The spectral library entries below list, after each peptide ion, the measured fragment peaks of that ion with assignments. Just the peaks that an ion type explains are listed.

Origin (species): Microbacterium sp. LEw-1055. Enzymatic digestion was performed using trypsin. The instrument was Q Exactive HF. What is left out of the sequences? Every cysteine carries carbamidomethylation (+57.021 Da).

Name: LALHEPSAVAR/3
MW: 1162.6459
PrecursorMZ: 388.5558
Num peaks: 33
84.045 22 imm. E-H2O
86.097 999 imm. L/I
102.055 33 imm. E
110.072 521 imm. H
112.087 21 imm. R-NH3
131.082 35 SA-CO internal
143.118 27 AV-CO internal
157.133 176 a2+
158.093 83 y1-NH3+
159.076 22 SA internal
171.114 24 AV internal
175.119 283 y1+
185.128 23 b2+
223.156 34 LH-CO internal
229.129 30 y2-NH3+
239.113 113 HE-CO internal
246.156 91 y2+
249.098 90 HE-H2O internal
251.151 164 LH internal
256.130 23 PSA internal
267.108 166 HE internal
322.187 157 ALH internal
345.224 224 y3+
380.193 71 LHE internal
416.261 82 y4+
435.270 22 b4+
451.229 66 ALHE internal
503.294 87 y5+
582.337 26 y6-H2O+
600.346 383 y6+
711.373 21 y7-H2O+
729.386 82 y7+
866.455 19 y8+
Est. probability: 0.99

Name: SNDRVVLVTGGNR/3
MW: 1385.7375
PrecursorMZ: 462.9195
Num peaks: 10
112.087 141 imm. R-NH3
158.093 151 y1-NH3+
175.119 999 y1+
403.204 683 y4+
504.250 921 y5+
572.280 181 b5+
603.322 197 y6+
671.344 592 b6+
756.431 370 a7+
784.430 494 b7+
Est. probability: 0.99